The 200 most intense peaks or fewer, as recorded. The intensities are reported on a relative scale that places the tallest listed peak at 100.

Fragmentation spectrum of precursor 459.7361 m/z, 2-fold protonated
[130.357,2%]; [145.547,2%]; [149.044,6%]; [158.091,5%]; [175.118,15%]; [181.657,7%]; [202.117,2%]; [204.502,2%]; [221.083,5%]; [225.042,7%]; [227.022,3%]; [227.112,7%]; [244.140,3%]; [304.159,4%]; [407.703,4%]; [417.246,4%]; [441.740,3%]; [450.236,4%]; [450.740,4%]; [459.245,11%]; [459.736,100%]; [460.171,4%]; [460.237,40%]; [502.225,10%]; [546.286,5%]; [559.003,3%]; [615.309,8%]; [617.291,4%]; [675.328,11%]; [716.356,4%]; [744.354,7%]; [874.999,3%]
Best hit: SREELER, probability 0.99
Modifications: none
Elemental formula: C36H63N13O15
Precursor error: +1.1 ppm
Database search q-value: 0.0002
Source protein: Putative thiosulfate sulfurtransferase SseA (sseA, P9WHF7)
Organism: Mycobacterium tuberculosis
Measured neutral mass: 917.458 Da
Assignments: y1 = 175.118, y2 = 304.159, y3 = 417.246, y4 = 546.286, y5 = 675.328, b2 = 244.140, b4 = 502.225, b5 = 615.309, b6 = 744.354, y1-NH3 = 158.091, y6-NH3^2 = 407.703, b2-NH3 = 227.112, a6 = 716.356, precursor^2 = 459.736, precursor^2 M+1 = 460.237

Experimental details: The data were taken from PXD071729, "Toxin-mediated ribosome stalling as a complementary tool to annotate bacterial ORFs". The sample is from Mycobacterium tuberculosis H37Rv. The peptides result from digestion with trypsin. Acquired on Orbitrap Eclipse.